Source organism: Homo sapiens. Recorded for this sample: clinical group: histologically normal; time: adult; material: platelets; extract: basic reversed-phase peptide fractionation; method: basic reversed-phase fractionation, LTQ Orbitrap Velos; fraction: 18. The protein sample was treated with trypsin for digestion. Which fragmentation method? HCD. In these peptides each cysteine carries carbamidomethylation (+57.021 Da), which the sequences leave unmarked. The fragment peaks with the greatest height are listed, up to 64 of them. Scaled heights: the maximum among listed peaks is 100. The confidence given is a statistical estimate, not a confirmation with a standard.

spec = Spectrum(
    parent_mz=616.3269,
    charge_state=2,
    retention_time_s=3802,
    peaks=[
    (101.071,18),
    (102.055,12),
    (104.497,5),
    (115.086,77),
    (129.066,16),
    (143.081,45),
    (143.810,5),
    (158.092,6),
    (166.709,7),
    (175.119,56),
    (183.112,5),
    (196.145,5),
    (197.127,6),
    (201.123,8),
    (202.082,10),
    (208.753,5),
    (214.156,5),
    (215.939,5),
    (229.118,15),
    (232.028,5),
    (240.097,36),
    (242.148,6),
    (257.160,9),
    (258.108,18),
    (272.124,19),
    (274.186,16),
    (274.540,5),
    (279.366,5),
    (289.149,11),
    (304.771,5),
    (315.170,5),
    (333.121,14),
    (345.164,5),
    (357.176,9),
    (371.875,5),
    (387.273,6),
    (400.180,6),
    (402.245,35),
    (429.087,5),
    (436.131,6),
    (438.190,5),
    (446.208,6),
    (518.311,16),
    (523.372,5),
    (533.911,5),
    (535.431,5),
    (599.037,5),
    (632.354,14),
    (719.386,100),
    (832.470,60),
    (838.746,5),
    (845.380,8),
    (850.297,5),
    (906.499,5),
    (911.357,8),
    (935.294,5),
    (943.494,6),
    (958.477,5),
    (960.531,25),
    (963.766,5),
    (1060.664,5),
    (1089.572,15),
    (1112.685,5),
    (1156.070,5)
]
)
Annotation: 101.071 Q immonium; 102.055 E immonium; 115.086 a1; 143.081 b1; 158.092 y1-NH3; 175.119 y1; 183.112 LS-H2O internal; 201.123 LS internal; 202.082 SN internal; 214.156 QL-CO internal; 240.097 EQ-H2O internal; 242.148 QL internal; 257.160 y2-NH3; 258.108 EQ internal; 272.124 b2; 274.186 y2; 333.121 SNM internal; 387.273 y3; 400.180 b3; 446.208 LSNM internal; 518.311 y4; 632.354 y5; 719.386 y6; 832.470 y7; 845.380 b7; 943.494 y8-NH3; 960.531 y8; 1089.572 y9
Top hit: (+43.01)-VEQLSNMIVR - high, 99%
Modified residues: carbamylation on the N-terminus
Elemental formula: C51H90N16O17S
Calculated mass: 1230.6391 Da
Precursor error: +0.2 ppm
Share of listed intensity explained: 71%
Backbone bonds with an ion: 9 of 9
Source protein: Transforming growth factor beta-1 proprotein (TGFB1, P01137)
Organism: Homo sapiens
Neutral mass: 1230.639 Da